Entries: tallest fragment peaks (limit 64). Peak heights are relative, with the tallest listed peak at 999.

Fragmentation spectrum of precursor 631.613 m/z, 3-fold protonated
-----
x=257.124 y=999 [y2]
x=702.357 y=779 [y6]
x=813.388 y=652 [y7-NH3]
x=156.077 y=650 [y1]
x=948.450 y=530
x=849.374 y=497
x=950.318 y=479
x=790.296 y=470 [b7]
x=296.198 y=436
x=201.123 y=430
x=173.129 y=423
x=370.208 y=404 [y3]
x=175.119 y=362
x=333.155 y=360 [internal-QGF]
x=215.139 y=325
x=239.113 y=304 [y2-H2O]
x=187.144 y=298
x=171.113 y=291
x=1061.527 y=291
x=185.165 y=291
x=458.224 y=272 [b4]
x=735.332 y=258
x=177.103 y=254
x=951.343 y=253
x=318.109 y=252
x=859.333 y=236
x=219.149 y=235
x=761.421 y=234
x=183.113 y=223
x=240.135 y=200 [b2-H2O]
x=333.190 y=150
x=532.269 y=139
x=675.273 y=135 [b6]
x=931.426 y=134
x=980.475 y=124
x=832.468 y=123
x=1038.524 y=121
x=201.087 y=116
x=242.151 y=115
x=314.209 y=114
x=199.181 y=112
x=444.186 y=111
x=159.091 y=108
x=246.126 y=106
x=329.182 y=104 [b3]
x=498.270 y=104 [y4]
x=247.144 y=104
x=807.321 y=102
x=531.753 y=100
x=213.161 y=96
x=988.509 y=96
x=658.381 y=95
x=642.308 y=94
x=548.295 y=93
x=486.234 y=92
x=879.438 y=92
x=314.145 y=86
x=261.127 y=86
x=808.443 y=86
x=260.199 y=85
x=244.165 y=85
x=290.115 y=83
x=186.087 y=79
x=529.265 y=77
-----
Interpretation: KEAEGC[Carbamidomethyl]DC[Carbamidomethyl]LQGFQITH - high
Explained intensity: 36% | Cleavages seen: 9 of 15 | Stretches of unproven order: K1-A3, G5-C6, C8-Q10, G11-F12

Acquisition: Protein digestion was performed with trypsin. The instrument was Q Exactive.